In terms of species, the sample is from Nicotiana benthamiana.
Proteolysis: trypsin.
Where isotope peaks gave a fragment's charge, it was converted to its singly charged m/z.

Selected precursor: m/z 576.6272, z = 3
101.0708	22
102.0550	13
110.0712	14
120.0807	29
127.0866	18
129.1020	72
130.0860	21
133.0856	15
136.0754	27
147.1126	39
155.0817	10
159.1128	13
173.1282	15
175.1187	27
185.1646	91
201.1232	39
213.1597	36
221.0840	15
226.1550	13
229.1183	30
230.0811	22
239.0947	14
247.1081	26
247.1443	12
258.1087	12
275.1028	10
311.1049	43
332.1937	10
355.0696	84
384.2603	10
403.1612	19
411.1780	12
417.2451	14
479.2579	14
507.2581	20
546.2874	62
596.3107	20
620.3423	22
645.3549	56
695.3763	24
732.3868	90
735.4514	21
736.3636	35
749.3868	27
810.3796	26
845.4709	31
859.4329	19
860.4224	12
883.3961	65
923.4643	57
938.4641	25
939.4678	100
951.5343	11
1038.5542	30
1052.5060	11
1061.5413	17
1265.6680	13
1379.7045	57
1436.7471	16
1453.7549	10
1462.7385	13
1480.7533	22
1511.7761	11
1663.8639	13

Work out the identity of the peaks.
175.1187 -> y1 +R, 417.2451 -> y3 +LE, 546.2874 -> y4 +E, 645.3549 -> y5 +V, 732.3868 -> y6 +S, 845.4709 -> y7 +L, 213.1597 -> b2 +VL, 479.2579 -> b4 +HE, 736.3636 -> b6 +QE, 883.3961 -> b7 +M[Oxidation], 185.1646 -> a2, 101.0708 -> imm. Q, 102.0550 -> imm. E, 110.0712 -> imm. H

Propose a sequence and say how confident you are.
{"VLHEQEM[Oxidation]LSVELER": "confident"}